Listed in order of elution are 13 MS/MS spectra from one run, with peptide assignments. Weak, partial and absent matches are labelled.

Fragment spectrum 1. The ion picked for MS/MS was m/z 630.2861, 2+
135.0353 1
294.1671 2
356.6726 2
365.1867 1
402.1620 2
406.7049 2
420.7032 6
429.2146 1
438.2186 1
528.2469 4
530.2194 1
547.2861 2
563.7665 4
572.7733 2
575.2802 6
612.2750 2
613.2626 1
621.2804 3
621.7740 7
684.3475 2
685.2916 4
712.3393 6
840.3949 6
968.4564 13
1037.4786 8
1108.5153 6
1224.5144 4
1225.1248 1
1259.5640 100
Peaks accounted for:
| m/z | ion |
|---|---|
| 294.1671 | b2 |
| 356.6726 | b6++ |
| 402.1620 | y4-H2O |
| 420.7032 | b7++ |
| 438.2186 | b4 |
| 528.2469 | b9++ |
| 530.2194 | y5-H2O |
| 547.2861 | a5 |
| 563.7665 | b10++ |
| 575.2802 | b5 |
| 621.2804 | precursor-H2O++ |
| 621.7740 | precursor-NH3++ |
| 684.3475 | a6 |
| 685.2916 | y6 |
| 712.3393 | b6 |
| 840.3949 | b7 |
| 968.4564 | b8 |
| 1037.4786 | b9-H2O |
| 1108.5153 | b10-H2O |
| 1259.5640 | precursor |
Proposed sequence: RHGSHHQQSAD (high)
Calculated mass: 1258.5551 Da; Explained intensity: 92%; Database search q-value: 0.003; Species: Homo sapiens

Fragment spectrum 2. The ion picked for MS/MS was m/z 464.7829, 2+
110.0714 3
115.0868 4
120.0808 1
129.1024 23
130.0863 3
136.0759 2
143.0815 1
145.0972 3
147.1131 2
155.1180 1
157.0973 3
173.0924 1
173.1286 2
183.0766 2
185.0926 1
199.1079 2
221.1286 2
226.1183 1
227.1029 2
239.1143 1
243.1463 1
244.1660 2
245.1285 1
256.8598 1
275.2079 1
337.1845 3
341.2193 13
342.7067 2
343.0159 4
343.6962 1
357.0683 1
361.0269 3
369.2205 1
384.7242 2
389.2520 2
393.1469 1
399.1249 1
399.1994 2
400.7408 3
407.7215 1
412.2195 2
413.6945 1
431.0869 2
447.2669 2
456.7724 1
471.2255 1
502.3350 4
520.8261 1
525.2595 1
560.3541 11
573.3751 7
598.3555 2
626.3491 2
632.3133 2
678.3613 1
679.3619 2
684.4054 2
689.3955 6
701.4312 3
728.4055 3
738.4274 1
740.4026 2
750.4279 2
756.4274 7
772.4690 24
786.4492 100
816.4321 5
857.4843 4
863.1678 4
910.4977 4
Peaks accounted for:
| m/z | ion |
|---|---|
| 129.1024 | a2 |
| 130.0863 | y1-NH3 |
| 147.1131 | y1 |
| 157.0973 | b2 |
| 275.2079 | y2 |
| 342.7067 | y6-NH3++ |
| 389.2520 | y3 |
| 502.3350 | y4 |
| 573.3751 | y5 |
| 684.4054 | y6-NH3 |
| 701.4312 | y6 |
| 772.4690 | y7 |
Proposed sequence: GVAQAINKK (high)
Calculated mass: 927.5502 Da; Explained intensity: 24%; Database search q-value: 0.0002; Species: Homo sapiens

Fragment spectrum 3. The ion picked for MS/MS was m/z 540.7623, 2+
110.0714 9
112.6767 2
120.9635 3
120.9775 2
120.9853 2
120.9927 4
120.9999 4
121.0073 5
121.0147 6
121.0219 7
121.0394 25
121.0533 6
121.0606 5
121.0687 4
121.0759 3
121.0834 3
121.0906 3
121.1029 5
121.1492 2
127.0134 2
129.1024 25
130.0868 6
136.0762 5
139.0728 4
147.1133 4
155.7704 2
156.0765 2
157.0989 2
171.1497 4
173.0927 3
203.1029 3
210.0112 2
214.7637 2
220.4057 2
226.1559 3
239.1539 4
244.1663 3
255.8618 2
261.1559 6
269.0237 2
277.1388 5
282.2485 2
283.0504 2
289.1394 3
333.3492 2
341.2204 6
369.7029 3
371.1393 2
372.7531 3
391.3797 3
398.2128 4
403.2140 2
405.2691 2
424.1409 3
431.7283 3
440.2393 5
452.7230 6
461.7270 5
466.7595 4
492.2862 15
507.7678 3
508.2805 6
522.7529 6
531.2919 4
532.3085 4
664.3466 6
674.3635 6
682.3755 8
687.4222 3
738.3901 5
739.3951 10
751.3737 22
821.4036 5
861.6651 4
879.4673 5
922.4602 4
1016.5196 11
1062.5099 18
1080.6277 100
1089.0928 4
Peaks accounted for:
| m/z | ion |
|---|---|
| 110.0714 | immonium H |
| 129.1024 | y1-H2O |
| 130.0868 | y1-NH3 |
| 136.0762 | immonium Y |
| 147.1133 | y1 |
| 261.1559 | y2 |
| 398.2128 | y3 |
| 452.7230 | y7-H2O++ |
| 461.7270 | y7++ |
| 674.3635 | y5 |
| 821.4036 | y6 |
Proposed sequence: GTTM[Oxidation]YIHNK (fairly high)
Calculated mass: 1079.5070 Da; Explained intensity: 16%; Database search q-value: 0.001; Species: Homo sapiens

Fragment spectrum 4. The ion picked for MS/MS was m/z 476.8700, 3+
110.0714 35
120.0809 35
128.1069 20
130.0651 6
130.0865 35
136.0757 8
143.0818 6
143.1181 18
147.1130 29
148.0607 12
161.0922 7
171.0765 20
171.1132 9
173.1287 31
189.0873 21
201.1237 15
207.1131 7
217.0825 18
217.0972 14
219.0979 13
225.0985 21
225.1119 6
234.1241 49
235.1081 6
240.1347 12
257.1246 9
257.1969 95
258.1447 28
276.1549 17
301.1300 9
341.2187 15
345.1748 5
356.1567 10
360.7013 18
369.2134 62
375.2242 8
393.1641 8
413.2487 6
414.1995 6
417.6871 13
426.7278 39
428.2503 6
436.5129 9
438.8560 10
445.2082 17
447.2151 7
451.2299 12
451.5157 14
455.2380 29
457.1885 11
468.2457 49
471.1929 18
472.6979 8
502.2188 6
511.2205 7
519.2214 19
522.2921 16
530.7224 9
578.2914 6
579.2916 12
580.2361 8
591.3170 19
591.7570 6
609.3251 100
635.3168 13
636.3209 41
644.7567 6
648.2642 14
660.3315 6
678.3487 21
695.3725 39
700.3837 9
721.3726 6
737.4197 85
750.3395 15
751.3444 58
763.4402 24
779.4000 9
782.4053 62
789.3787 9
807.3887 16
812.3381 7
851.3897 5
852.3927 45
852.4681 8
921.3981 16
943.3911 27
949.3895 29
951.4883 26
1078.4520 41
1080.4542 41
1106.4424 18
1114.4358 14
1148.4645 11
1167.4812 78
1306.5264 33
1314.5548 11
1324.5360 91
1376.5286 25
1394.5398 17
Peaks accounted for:
| m/z | ion |
|---|---|
| 110.0714 | immonium H |
| 120.0809 | immonium F |
| 136.0757 | immonium Y |
| 148.0607 | y1 |
| 219.0979 | y2 |
| 234.1241 | a2 |
| 356.1567 | y3 |
| 393.1641 | y6++ |
| 438.8560 | y11+++ |
| 471.1929 | precursor-NH3+++ |
| 519.2214 | y4 |
| 648.2642 | y5 |
| 943.3911 | y8 |
| 1080.4542 | y9 |
| 1167.4812 | y10 |
| 1314.5548 | y11 |
Proposed sequence: NFSHGTHEYHAE (high)
Calculated mass: 1427.5854 Da; Explained intensity: 18%; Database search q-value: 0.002; Species: Homo sapiens
Apparently also in the isolation window: TDKSFVEK [z=2] - y1 147.1130, b2 217.0825, y2 276.1549, b3 345.1748, y3 375.2242, y4 522.2921, y5 609.3251, b6 678.3487, y6 737.4197, b7 807.3887

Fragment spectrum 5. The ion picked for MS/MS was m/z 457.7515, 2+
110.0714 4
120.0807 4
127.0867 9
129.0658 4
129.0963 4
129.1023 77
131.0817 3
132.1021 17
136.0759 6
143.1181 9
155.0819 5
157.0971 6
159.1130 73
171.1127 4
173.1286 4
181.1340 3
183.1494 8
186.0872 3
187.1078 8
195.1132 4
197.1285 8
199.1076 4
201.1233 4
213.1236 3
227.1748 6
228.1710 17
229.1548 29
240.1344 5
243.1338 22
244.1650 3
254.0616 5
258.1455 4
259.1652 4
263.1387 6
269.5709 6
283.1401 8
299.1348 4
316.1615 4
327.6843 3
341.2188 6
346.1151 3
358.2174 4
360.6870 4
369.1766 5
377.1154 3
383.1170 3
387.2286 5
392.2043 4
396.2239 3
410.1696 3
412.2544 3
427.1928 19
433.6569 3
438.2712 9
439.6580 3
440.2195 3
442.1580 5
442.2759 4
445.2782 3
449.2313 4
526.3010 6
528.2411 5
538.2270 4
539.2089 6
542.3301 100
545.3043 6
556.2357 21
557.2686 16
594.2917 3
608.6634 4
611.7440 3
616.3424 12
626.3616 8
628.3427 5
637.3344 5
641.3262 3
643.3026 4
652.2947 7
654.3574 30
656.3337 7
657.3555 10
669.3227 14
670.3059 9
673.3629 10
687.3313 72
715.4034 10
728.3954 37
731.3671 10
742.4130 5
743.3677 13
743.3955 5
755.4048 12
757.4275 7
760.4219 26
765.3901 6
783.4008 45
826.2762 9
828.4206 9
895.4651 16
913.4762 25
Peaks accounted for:
| m/z | ion |
|---|---|
| 132.1021 | y1 |
| 228.1710 | b2 |
| 243.1338 | y2-H2O |
| 299.1348 | int PSGG |
| 327.6843 | b7++ |
| 392.2043 | b8++ |
| 412.2544 | b4 |
| 427.1928 | int PSGGQ |
| 526.3010 | b6 |
| 556.2357 | int PSGGQE |
| 626.3616 | a7 |
| 637.3344 | b7-NH3 |
| 654.3574 | b7 |
| 669.3227 | y7-H2O |
| 670.3059 | y7-NH3 |
| 687.3313 | y7 |
| 755.4048 | a8 |
| 765.3901 | b8-H2O |
| 783.4008 | b8 |
Proposed sequence: KVPSGGQEL (medium)
Apparently also in the isolation window: SVADPGQLK [z=2] - b2 187.1078, b3 258.1455, y4 445.2782, y5 542.3301, y6 657.3555, y7 728.3954

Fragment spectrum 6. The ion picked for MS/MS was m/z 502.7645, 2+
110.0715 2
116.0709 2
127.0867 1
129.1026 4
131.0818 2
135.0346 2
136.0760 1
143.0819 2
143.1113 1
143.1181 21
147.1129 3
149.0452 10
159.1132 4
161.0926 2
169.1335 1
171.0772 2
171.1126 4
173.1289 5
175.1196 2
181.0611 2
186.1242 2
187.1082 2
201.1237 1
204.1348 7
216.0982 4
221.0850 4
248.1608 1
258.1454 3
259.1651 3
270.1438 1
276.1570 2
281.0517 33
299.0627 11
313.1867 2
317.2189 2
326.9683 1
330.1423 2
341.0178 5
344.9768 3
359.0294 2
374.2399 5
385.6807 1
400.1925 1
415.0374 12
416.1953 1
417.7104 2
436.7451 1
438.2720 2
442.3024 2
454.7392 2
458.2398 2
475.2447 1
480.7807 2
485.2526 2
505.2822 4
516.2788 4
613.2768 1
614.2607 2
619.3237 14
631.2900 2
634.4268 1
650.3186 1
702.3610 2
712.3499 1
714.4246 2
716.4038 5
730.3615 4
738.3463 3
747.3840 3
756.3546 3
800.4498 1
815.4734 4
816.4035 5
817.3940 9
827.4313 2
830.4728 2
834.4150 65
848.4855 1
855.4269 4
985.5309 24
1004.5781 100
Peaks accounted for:
| m/z | ion |
|---|---|
| 129.1026 | y1-H2O |
| 143.1181 | a2 |
| 147.1129 | y1 |
| 171.1126 | b2 |
| 186.1242 | y2-H2O |
| 187.1082 | y2-NH3 |
| 204.1348 | y2 |
| 258.1454 | b3 |
| 317.2189 | y3 |
| 330.1423 | int SQN |
| 374.2399 | y4 |
| 416.1953 | int NMGI |
| 417.7104 | y8++ |
| 458.2398 | y9-H2O++ |
| 505.2822 | y5 |
| 613.2768 | b6-H2O |
| 614.2607 | b6-NH3 |
| 619.3237 | y6 |
| 631.2900 | b6 |
| 730.3615 | y7-NH3 |
| 747.3840 | y7 |
| 816.4035 | y8-H2O |
| 817.3940 | y8-NH3 |
| 834.4150 | y8 |
Proposed sequence: AVSQNMGIGK (high)
Calculated mass: 1003.5121 Da; Explained intensity: 36%; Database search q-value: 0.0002

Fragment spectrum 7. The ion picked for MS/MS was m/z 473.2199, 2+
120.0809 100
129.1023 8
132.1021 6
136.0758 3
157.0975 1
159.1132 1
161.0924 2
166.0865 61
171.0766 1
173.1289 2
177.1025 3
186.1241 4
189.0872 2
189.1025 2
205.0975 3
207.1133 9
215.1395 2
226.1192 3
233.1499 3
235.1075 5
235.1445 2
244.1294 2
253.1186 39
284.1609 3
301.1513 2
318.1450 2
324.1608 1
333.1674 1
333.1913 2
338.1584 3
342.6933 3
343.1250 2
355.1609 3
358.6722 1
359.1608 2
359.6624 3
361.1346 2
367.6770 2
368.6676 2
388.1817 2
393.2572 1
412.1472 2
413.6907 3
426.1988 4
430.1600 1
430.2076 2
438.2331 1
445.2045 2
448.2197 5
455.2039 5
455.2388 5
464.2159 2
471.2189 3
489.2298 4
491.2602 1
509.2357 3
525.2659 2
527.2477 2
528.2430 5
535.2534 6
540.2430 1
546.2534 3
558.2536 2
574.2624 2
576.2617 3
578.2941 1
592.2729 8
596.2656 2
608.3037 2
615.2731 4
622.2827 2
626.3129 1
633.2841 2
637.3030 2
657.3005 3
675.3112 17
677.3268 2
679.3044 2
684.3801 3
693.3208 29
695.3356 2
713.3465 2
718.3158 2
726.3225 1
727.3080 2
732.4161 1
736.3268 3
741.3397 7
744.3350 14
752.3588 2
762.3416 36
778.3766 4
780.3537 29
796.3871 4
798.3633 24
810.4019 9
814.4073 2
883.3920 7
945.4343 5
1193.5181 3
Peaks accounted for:
| m/z | ion |
|---|---|
| 120.0809 | immonium F |
| 161.0924 | int TS-CO |
| 166.0865 | y1 |
| 171.0766 | int TS-H2O |
| 177.1025 | a2 |
| 186.1241 | int GK |
| 189.0872 | int TS |
| 205.0975 | b2 |
| 235.1075 | y2-H2O |
| 244.1294 | int KD |
| 253.1186 | y2 |
| 301.1513 | int GKD |
| 333.1913 | b3 |
| 338.1584 | b7-H2O++ |
| 361.1346 | int DSGT |
| 388.1817 | int GKDS |
| 430.2076 | b4-H2O |
| 448.2197 | b4 |
| 464.2159 | precursor-H2O++ |
| 535.2534 | b5 |
| 574.2624 | b6-H2O |
| 592.2729 | b6 |
| 675.3112 | b7-H2O |
| 693.3208 | b7 |
| 741.3397 | y7 |
| 752.3588 | a8 |
| 762.3416 | b8-H2O |
| 780.3537 | b8 |
| 798.3633 | y8 |
| 945.4343 | precursor |
Proposed sequence: FGKDSGTSF (high)
Calculated mass: 944.4240 Da; Explained intensity: 66%; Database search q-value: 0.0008; Species: Homo sapiens

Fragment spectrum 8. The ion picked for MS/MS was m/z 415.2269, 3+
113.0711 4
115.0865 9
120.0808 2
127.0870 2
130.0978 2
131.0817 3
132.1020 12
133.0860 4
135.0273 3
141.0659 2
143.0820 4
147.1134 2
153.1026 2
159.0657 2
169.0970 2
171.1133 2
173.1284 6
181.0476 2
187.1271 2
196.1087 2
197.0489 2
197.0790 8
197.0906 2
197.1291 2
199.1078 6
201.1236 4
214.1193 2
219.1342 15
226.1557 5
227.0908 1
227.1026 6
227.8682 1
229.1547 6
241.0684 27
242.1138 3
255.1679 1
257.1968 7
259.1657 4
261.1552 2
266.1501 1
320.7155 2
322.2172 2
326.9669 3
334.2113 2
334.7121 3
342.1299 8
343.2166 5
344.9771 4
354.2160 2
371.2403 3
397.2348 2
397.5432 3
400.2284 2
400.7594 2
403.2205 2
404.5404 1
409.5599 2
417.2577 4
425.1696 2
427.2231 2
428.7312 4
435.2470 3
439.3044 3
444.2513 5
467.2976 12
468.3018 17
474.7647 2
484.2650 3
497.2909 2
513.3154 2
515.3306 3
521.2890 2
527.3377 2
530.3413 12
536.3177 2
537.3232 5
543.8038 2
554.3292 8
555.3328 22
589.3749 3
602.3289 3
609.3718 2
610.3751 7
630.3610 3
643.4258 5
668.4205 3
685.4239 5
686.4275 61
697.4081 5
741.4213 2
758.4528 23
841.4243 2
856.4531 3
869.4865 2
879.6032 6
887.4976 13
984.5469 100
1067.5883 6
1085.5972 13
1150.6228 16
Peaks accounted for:
| m/z | ion |
|---|---|
| 131.0817 | y2++ |
| 141.0659 | b2-H2O |
| 147.1134 | y1 |
| 242.1138 | b3-H2O |
| 261.1552 | y2 |
| 322.2172 | y5++ |
| 342.1299 | int PED |
| 400.2284 | y3-NH3 |
| 417.2577 | y3 |
| 435.2470 | y7-H2O++ |
| 444.2513 | y7++ |
| 484.2650 | y8-NH3++ |
| 513.3154 | y4-NH3 |
| 530.3413 | y4 |
| 643.4258 | y5 |
| 741.4213 | y6-NH3 |
| 758.4528 | y6 |
| 869.4865 | y7-H2O |
| 887.4976 | y7 |
| 984.5469 | y8 |
| 1067.5883 | y9-H2O |
| 1085.5972 | y9 |
Proposed sequence: GTTPEDILRNK (high)
Calculated mass: 1242.6568 Da; Explained intensity: 35%; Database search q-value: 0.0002; Species: Homo sapiens

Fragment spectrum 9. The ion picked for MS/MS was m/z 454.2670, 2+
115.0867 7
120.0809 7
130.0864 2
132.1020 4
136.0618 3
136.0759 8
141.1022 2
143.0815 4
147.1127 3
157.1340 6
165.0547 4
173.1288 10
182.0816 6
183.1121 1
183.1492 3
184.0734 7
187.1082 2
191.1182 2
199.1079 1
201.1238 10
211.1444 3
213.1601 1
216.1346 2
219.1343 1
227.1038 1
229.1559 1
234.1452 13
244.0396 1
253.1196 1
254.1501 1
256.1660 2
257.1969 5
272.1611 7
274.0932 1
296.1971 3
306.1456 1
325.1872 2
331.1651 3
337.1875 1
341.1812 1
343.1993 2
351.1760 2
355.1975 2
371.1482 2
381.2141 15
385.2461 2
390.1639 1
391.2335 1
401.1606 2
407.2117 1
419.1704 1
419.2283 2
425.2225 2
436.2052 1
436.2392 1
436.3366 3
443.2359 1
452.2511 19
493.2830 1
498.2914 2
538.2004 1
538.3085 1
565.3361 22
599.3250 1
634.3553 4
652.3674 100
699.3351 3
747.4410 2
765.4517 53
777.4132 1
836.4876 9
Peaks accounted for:
| m/z | ion |
|---|---|
| 115.0867 | a2 |
| 120.0809 | immonium F |
| 130.0864 | y1-NH3 |
| 143.0815 | b2 |
| 147.1127 | y1 |
| 173.1288 | int IS-CO |
| 183.1121 | int IS-H2O |
| 201.1238 | int IS |
| 216.1346 | y2-H2O |
| 234.1452 | y2 |
| 254.1501 | int AIS-H2O |
| 256.1660 | b3 |
| 272.1611 | int AIS |
| 306.1456 | int AFS |
| 325.1872 | b4-H2O |
| 343.1993 | b4 |
| 381.2141 | y3 |
| 385.2461 | int AISL |
| 419.2283 | int SLAF |
| 452.2511 | y4 |
| 565.3361 | y5 |
| 634.3553 | y6-H2O |
| 652.3674 | y6 |
| 747.4410 | y7-H2O |
| 765.4517 | y7 |
| 836.4876 | y8 |
Proposed sequence: AAISLAFSK (high)
Calculated mass: 906.5175 Da; Explained intensity: 74%; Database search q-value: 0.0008; Species: Homo sapiens

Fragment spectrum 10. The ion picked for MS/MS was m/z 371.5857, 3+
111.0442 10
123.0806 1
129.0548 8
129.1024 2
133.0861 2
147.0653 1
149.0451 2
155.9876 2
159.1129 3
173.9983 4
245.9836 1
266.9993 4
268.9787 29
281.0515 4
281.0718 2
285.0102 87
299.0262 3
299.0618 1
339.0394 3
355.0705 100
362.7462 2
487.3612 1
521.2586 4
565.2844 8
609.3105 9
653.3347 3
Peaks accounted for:
| m/z | ion |
|---|---|
| 129.1024 | y1-H2O |
| 159.1129 | a2 |
| 487.3612 | y4 |
Proposed sequence: SVLNLVIVKK (low)

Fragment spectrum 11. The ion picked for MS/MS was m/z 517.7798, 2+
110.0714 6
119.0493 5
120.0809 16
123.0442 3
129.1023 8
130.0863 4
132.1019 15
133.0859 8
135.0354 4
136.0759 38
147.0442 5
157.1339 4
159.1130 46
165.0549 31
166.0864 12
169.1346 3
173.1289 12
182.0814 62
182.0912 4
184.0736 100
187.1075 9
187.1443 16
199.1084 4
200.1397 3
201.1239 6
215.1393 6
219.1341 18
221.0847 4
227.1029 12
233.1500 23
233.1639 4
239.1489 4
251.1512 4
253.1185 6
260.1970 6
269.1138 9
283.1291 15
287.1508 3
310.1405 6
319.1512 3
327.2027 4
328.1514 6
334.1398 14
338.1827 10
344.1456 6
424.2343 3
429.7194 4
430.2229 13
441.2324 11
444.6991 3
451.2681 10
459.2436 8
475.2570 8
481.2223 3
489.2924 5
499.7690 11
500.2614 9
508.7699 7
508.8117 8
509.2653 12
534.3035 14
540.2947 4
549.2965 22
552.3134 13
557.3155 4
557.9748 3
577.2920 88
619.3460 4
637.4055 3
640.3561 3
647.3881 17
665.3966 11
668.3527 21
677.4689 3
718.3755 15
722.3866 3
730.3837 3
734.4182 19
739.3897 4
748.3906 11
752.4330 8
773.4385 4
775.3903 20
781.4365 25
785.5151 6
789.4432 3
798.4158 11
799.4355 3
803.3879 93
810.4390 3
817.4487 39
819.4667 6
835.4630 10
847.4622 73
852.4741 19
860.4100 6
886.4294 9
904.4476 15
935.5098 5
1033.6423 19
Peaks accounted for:
| m/z | ion |
|---|---|
| 110.0714 | immonium H |
| 136.0759 | immonium Y |
| 173.1289 | a2 |
| 182.0814 | y1 |
| 201.1239 | b2 |
| 283.1291 | y2 |
| 338.1827 | b3 |
| 451.2681 | b4 |
| 508.7699 | precursor-H2O++ |
| 509.2653 | precursor-NH3++ |
| 534.3035 | b5-H2O |
| 552.3134 | b5 |
| 637.4055 | a6 |
| 647.3881 | b6-H2O |
| 665.3966 | b6 |
| 734.4182 | b7-H2O |
| 752.4330 | b7 |
| 835.4630 | b8-H2O |
Proposed sequence: SLHLTLSTY (high)
Calculated mass: 1033.5444 Da; Explained intensity: 20%; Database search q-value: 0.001; Species: Homo sapiens

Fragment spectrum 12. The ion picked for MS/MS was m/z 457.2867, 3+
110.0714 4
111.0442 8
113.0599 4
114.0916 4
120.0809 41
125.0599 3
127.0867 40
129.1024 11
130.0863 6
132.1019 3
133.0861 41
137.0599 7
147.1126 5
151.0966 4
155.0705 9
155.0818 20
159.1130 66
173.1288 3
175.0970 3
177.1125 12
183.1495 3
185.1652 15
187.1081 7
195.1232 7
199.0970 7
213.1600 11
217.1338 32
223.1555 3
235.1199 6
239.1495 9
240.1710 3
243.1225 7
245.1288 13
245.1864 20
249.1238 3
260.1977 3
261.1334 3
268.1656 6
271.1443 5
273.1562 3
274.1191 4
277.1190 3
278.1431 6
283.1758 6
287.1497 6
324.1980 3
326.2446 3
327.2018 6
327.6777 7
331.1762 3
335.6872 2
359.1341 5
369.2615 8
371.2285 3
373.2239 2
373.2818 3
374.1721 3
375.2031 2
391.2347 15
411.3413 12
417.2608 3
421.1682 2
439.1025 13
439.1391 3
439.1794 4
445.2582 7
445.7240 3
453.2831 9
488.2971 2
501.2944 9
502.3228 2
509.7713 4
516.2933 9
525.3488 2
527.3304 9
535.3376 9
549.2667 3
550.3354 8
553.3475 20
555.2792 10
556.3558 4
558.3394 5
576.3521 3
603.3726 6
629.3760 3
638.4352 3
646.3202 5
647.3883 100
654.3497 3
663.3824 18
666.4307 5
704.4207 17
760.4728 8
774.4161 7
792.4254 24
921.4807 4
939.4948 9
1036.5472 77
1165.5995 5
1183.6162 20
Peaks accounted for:
| m/z | ion |
|---|---|
| 120.0809 | b2-NH3++ |
| 129.1024 | y1-H2O |
| 130.0863 | y1-NH3 |
| 147.1126 | y1 |
| 239.1495 | b2-NH3 |
| 260.1977 | y2 |
| 369.2615 | b3 |
| 373.2818 | y3 |
| 501.2944 | y9++ |
| 502.3228 | y4 |
| 525.3488 | a5 |
| 535.3376 | b5-H2O |
| 553.3475 | b5 |
| 603.3726 | y5 |
| 638.4352 | a6 |
| 666.4307 | b6 |
| 704.4207 | y6 |
Proposed sequence: RVLPSITTEILK (fairly high)
Calculated mass: 1368.8341 Da; Explained intensity: 16%; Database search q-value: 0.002; Species: Homo sapiens

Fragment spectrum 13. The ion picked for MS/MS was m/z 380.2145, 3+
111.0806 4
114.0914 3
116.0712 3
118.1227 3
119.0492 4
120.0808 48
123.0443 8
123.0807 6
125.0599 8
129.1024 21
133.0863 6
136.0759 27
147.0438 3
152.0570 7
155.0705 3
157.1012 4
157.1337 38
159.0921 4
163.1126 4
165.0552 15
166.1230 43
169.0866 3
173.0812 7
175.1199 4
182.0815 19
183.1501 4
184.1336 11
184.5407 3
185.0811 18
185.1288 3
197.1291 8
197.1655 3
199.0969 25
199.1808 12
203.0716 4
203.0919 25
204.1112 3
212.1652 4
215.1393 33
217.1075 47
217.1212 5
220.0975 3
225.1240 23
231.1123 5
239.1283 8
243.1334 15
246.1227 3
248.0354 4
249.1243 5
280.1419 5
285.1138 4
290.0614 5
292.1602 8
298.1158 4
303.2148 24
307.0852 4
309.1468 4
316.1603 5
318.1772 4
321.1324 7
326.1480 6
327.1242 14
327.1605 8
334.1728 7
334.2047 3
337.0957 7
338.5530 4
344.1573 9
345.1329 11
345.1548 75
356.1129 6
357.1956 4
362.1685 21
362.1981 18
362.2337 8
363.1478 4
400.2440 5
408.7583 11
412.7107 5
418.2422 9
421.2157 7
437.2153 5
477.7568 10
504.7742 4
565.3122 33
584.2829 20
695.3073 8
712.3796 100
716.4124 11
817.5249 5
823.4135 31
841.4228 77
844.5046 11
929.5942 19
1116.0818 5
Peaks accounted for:
| m/z | ion |
|---|---|
| 120.0808 | immonium F |
| 129.1024 | y1-H2O |
| 157.1337 | a2 |
| 185.1288 | b2 |
| 303.2148 | y2 |
| 418.2422 | y3 |
| 421.2157 | y6++ |
| 477.7568 | y7++ |
| 565.3122 | y4 |
| 712.3796 | y5 |
| 823.4135 | y6-H2O |
| 841.4228 | y6 |
Proposed sequence: ALIEFFDRK (high)
Calculated mass: 1137.6182 Da; Explained intensity: 33%; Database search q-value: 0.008; Species: Homo sapiens

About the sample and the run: Sampled organism(s): Homo sapiens. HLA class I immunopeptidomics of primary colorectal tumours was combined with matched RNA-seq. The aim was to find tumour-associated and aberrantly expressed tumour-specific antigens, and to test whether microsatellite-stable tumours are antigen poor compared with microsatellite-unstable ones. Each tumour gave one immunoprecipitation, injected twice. Conditions of this sample: material: primary tumor tissue (colon); clinical group: colorectal adenocarcinoma; extract: HLA class I peptides (W6/32 immunoprecipitation). The peptides were measured without protease digestion. Mass spectrometer used: Orbitrap Ascend.